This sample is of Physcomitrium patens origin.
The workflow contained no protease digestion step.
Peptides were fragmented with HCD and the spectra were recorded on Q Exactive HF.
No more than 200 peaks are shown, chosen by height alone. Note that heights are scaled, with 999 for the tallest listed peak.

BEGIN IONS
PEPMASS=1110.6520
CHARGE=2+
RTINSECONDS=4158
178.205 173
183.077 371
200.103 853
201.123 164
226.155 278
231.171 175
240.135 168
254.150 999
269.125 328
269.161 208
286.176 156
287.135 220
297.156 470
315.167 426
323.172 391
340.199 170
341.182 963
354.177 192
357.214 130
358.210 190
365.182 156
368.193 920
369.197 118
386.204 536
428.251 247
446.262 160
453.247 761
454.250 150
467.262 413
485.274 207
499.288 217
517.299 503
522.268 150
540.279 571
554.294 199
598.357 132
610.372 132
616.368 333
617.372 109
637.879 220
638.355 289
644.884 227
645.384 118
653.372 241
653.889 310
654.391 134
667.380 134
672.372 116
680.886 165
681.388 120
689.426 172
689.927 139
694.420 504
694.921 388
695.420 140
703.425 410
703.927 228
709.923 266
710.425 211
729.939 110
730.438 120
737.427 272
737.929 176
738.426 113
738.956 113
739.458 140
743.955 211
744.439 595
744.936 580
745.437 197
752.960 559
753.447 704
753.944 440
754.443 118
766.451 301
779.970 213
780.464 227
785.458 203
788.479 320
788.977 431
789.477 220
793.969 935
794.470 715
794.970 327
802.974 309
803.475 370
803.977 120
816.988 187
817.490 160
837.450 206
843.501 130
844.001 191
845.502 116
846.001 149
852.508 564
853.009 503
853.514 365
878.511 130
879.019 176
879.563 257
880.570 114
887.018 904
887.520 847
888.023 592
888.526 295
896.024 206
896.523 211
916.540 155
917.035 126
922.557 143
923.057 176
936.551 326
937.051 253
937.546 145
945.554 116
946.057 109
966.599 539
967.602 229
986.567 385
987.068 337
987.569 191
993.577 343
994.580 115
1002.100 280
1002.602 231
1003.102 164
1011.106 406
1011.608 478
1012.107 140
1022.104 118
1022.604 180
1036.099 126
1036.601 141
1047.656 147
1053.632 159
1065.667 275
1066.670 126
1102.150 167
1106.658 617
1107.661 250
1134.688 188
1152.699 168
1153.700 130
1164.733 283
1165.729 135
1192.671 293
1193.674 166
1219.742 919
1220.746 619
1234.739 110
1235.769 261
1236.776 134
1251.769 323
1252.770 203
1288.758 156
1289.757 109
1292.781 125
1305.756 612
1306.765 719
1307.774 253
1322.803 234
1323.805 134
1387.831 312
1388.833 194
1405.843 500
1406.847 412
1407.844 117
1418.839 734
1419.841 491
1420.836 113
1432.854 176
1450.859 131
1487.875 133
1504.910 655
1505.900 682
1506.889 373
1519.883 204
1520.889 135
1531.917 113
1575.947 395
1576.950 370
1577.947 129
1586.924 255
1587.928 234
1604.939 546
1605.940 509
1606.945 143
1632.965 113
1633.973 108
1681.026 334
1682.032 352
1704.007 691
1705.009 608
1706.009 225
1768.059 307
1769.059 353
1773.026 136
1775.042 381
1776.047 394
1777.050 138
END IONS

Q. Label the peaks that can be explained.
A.
y2: 231.171
y5: 446.262
y6: 517.299
y7: 616.368
y17: 1681.026
y18: 1768.059
y21++: 1011.106
b2: 200.103
b3: 297.156
b4: 354.177
b5: 453.247
b6: 540.279
b9: 837.450
b12: 1192.671
b13: 1305.756
b14: 1418.839
b14++: 709.923
b16: 1604.939
b16++: 802.974
b17: 1704.007
b17++: 852.508
b18: 1775.042
b19++: 916.540
y5-H2O: 428.251
y6-H2O: 499.288
y7-H2O: 598.357
y21-H2O++: 1002.100
b2-NH3: 183.077
b6-H2O: 522.268
b15-H2O++: 744.439
b16-H2O: 1586.924
b16-H2O++: 793.969
b17-H2O++: 843.501
b17-NH3++: 844.001
b18-H2O++: 879.019
b21-H2O++: 986.567
b22-H2O++: 1036.099
a3: 269.161
a16: 1576.950
precursor-NH3++: 1102.150
SL internal: 201.123
PGV internal: 254.150
SVV internal: 286.176
AGGT internal: 287.135
GGTV internal: 315.167
PGVS internal: 341.182
SVVA internal: 357.214
b5 iso1: 454.250
y7 iso1: 617.372
b14++ iso1: 710.425
b15-H2O++ iso1: 744.936
b15-H2O++ iso2: 745.437
b16-H2O++ iso1: 794.470
b16-H2O++ iso2: 794.970
b16++ iso1: 803.475
b16++ iso2: 803.977
b17++ iso1: 853.009
b17++ iso2: 853.514
b19++ iso1: 917.035
b21-H2O++ iso1: 987.068
b21-H2O++ iso2: 987.569
y21-H2O++ iso1: 1002.602
y21-H2O++ iso2: 1003.102
y21++ iso1: 1011.608
y21++ iso2: 1012.107
b22-H2O++ iso1: 1036.601
b12 iso1: 1193.674
b13 iso1: 1306.765
b13 iso2: 1307.774
b14 iso1: 1419.841
b14 iso2: 1420.836
a16 iso1: 1577.947
b16-H2O iso1: 1587.928
b16 iso1: 1605.940
b16 iso2: 1606.945
y17 iso1: 1682.032
b17 iso1: 1705.009
b17 iso2: 1706.009
y18 iso1: 1769.059
b18 iso1: 1776.047
b18 iso2: 1777.050

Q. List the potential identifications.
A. AQPGVSPSLKNLLLSVVAGGTVL
ID confidence: almost certain

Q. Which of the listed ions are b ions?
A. b2, b3, b4, b5, b6, b9, b12, b13, b14, b16, b17, b18 and b19.

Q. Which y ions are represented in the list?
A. y2, y5, y6, y7, y17, y18 and y21.